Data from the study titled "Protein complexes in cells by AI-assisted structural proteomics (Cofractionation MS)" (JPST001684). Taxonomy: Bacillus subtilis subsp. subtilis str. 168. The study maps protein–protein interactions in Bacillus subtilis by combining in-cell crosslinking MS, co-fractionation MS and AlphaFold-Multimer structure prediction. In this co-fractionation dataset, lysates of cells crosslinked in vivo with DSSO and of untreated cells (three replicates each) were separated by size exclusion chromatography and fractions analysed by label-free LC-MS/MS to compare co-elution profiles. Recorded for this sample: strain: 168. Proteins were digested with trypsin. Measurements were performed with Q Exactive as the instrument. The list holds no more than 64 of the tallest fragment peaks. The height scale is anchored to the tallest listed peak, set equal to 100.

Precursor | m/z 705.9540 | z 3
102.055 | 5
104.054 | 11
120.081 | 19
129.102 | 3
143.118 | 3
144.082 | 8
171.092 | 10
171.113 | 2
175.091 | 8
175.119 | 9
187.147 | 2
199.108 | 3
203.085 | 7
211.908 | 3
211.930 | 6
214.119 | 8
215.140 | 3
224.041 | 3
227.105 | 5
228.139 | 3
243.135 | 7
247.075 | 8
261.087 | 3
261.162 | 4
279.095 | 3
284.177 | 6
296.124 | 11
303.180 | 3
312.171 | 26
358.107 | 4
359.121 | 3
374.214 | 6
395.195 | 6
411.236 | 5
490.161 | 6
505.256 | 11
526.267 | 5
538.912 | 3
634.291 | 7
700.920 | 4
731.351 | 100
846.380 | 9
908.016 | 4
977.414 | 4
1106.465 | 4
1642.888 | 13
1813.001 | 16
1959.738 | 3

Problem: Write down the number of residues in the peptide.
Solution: It has 17 residues.

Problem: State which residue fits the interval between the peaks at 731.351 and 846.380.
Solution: The interval measures 115.029 and matches aspartate (D), residue mass 115.027.

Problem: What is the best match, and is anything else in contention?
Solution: {"MDENMEFLEMDPEMAQR": "high, 99%"}

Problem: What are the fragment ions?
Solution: 175.119 is y1, 303.180 is y2, 374.214 is y3, 505.256 is y4, 634.291 is y5, 731.351 is y6, 846.380 is y7, 977.414 is y8, 1106.465 is y9, 247.075 is b2, 490.161 is b4, 358.107 is b3-18, 175.091 is internal MA-28, 199.108 is internal PE-28, 203.085 is internal MA, 215.140 is internal LE-28, 227.105 is internal PE, 243.135 is internal LE, 261.162 is internal FL, 359.121 is internal DEN, 102.055 is immonium E, 104.054 is immonium M, 120.081 is immonium F

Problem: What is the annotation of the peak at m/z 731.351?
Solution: The peak at m/z 731.351 is y6: the last 6 residues (PEMAQR), charge 1+.

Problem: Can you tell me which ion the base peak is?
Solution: The annotation at m/z 731.351 is y6, which stands for the last 6 residues (PEMAQR), charge 1+.